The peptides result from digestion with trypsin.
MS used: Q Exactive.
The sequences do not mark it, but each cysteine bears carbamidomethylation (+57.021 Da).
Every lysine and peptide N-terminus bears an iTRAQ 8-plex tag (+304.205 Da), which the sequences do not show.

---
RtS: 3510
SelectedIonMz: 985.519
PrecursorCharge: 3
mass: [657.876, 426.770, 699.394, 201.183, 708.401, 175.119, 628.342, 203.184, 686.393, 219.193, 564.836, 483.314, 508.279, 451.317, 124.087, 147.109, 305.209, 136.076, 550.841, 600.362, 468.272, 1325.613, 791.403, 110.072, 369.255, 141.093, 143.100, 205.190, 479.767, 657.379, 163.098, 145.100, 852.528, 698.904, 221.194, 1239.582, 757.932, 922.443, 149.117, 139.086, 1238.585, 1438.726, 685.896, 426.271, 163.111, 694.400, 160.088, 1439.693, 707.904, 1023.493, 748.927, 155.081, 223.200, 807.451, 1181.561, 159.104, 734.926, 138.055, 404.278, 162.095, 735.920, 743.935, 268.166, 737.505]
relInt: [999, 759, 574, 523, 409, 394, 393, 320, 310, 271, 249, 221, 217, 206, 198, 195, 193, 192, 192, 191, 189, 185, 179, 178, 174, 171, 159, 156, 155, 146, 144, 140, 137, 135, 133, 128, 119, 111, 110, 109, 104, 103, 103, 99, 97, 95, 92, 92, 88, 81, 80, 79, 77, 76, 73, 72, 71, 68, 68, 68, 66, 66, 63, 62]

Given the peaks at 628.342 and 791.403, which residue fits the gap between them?
The residue matching the gap of 163.061 is tyrosine (Y), residue mass 163.063.

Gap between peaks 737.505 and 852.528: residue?
The gap amounts to 115.023; the matching residue is aspartate (D) at residue mass 115.027.

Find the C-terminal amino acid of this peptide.
R (arginine).

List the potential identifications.
KDLYAN(deam)TVLSGGSTM(ox)YPGIADR (prob. 95%)

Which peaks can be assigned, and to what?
{"imm. Y": 136.076, "int. PG": 155.081, "y1": 175.119, "int. PGI": 268.166, "intact tag": 305.209, "b1^2+": 369.255, "b2^2+": 426.770, "b3^2+": 483.314, "b4^2+": 564.836, "b5^2+": 600.362, "y6": 628.342, "b6^2+": 657.876, "b7-18^2+": 699.394, "b7^2+": 708.401, "b1": 737.505, "b8-18^2+": 748.927, "b8^2+": 757.932, "y7": 791.403, "b2": 852.528}

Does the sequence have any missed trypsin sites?
Yes; the enzyme missed 1, after K1.

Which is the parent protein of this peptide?
Beta-actin-like protein 2 (ACTBL2, Q562R1), residues 292 to 313.

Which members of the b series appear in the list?
b1, b2, b3, b4, b5, b6, b7 and b8.